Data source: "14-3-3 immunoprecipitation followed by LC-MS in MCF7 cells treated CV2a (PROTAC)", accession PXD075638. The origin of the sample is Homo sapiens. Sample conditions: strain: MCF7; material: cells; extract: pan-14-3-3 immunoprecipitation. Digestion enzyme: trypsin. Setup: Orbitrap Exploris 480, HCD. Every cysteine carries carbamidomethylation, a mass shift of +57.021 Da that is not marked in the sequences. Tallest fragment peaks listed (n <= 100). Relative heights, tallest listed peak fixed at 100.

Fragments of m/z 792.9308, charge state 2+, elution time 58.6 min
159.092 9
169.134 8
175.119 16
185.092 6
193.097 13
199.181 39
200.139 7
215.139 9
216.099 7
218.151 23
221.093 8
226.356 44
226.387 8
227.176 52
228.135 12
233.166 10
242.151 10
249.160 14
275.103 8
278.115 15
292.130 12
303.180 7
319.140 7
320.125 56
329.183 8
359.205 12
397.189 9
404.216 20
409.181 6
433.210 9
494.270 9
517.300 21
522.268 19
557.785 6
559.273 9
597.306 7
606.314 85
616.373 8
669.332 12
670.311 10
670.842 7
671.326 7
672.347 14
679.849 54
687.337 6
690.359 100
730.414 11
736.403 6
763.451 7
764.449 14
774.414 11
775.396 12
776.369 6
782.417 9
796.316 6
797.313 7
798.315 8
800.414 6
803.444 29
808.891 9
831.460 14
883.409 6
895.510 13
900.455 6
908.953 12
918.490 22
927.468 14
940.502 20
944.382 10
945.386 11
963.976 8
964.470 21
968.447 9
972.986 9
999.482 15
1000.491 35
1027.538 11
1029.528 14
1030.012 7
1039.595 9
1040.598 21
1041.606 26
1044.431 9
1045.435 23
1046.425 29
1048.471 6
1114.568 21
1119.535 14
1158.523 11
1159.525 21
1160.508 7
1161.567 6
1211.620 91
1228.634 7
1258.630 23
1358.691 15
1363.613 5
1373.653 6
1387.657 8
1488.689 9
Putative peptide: LLFPSSHLPSFPSR
Reliability: 99%
Modified residues: none; Molecular formula: C75H113N19O19; Calculated monoisotopic mass: 1583.8460 Da; Explained intensity: 39%; Backbone bonds with an ion: 9 of 13; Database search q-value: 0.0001; Source protein: Phosphatidylinositol 4-phosphate 3-kinase C2 domain-containing subunit beta (PIK3C2B, O00750); Protein positions: 1418-1431; Organism: Homo sapiens; Order not fixed by the main ion series: P9-F11, P12-S13
Fragment annotation:
175.119  y(1) +R
359.205  y(3) +PS
690.359  y(6) +PSF
803.444  y(7) +L
940.502  y(8) +H
1027.538  y(9) +S
1114.568  y(10) +S
557.785  y(10)^2
1211.620  y(11) +P
606.314  y(11)^2
1358.691  y(12) +F
679.849  y(12)^2
227.176  b(2) +LL
782.417  b(7)
895.510  b(8) +L
672.347  y(6)-H2O
597.306  y(11)-H2O^2
670.842  y(12)-H2O^2
199.181  a(2)
522.268  int. PSSHL